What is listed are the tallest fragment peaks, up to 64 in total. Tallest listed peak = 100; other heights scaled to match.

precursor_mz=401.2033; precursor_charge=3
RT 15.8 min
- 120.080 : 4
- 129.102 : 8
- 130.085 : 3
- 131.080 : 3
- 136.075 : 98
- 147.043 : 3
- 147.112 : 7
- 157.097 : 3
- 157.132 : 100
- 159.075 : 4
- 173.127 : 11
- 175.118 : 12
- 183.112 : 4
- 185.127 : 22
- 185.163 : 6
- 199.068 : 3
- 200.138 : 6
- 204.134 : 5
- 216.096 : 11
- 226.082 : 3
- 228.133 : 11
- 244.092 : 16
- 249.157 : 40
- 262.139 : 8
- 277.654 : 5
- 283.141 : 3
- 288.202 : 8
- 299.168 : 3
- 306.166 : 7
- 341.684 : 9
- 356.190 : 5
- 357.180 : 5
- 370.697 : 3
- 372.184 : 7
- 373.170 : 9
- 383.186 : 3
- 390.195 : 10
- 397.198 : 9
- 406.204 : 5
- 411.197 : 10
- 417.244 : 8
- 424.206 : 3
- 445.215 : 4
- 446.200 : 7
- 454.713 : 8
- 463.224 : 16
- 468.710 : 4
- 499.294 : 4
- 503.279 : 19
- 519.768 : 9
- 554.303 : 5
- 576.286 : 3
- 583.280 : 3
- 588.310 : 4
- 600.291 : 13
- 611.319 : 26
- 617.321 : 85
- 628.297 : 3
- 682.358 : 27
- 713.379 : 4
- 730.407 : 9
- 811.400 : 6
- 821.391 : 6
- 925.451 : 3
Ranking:
#1 YINEAGHELR	99%
Formula: C52H80N16O17; Monoisotopic mass: 1200.5887 Da; Precursor mass error: -0.6 ppm; Explained intensity: 39%; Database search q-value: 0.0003; Residues the ladder does not order: none
Ion assignments:
- 120.080 : 4 ?
- 129.102 : 8 ?
- 130.085 : 3 ?
- 131.080 : 3 ?
- 136.075 : 98 imm Y
- 147.043 : 3 ?
- 147.112 : 7 ?
- 157.097 : 3 ?
- 157.132 : 100 ?
- 159.075 : 4 ?
- 173.127 : 11 ?
- 175.118 : 12 y1
- 183.112 : 4 ?
- 185.127 : 22 ?
- 185.163 : 6 ?
- 199.068 : 3 ?
- 200.138 : 6 ?
- 204.134 : 5 ?
- 216.096 : 11 ?
- 226.082 : 3 ?
- 228.133 : 11 ?
- 244.092 : 16 ?
- 249.157 : 40 a2
- 262.139 : 8 ?
- 277.654 : 5 y4(2+)
- 283.141 : 3 ?
- 288.202 : 8 y2
- 299.168 : 3 ?
- 306.166 : 7 y5(2+)
- 341.684 : 9 y6(2+)
- 356.190 : 5 ?
- 357.180 : 5 ?
- 370.697 : 3 ?
- 372.184 : 7 ?
- 373.170 : 9 ?
- 383.186 : 3 ?
- 390.195 : 10 ?
- 397.198 : 9 y7-18(2+)
- 406.204 : 5 y7(2+)
- 411.197 : 10 ?
- 417.244 : 8 y3
- 424.206 : 3 ?
- 445.215 : 4 ?
- 446.200 : 7 ?
- 454.713 : 8 y8-17(2+)
- 463.224 : 16 y8(2+)
- 468.710 : 4 ?
- 499.294 : 4 ?
- 503.279 : 19 ?
- 519.768 : 9 y9(2+)
- 554.303 : 5 y4
- 576.286 : 3 ?
- 583.280 : 3 ?
- 588.310 : 4 ?
- 600.291 : 13 ?
- 611.319 : 26 y5
- 617.321 : 85 ?
- 628.297 : 3 ?
- 682.358 : 27 y6
- 713.379 : 4 ?
- 730.407 : 9 ?
- 811.400 : 6 y7
- 821.391 : 6 ?
- 925.451 : 3 y8

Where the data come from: The peptides come from proteins digested with trypsin. Instrument: Orbitrap Exploris 480, HCD.